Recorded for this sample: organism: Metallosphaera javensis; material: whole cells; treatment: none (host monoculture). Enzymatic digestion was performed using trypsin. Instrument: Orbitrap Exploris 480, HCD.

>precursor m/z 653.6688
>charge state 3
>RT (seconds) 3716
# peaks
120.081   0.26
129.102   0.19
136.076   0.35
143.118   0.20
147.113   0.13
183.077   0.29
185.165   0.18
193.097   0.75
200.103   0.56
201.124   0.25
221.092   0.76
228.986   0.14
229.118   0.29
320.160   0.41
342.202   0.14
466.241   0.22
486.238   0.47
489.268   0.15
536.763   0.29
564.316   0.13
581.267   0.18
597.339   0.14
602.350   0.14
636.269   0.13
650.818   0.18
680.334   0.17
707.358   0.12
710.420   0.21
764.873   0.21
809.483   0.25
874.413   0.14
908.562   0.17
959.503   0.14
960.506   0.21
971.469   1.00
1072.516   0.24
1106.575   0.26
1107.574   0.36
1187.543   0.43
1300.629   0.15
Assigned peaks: y1 at 147.113 | y5 at 597.339 | y6 at 710.420 | y7 at 809.483 | y8 at 908.562 | b5 at 636.269 | y1-H2O at 129.102
Assignment: M(+15.99)DM(+15.99)LIDQTAVVIDHVVK, very likely
Calculated monoisotopic mass: 1957.9853 Da; Explained intensity: 11%; Backbone bonds with an ion: 6 of 16; Precursor neutral mass: 1957.985 Da; Order taken from the database: M1-I5, D6-A9, D13-V16
Likely co-fragmented peptide: GYVINLIDTPGHVDFSGR, charge 3, m/z 654.00; its peaks: b2 at 221.092 | b3 at 320.160 | y4 at 466.241 | y5 at 581.267 | y6 at 680.334 | y8 at 874.413 | y9 at 971.469 | y10 at 1072.516 | y11 at 1187.543 | y12 at 1300.629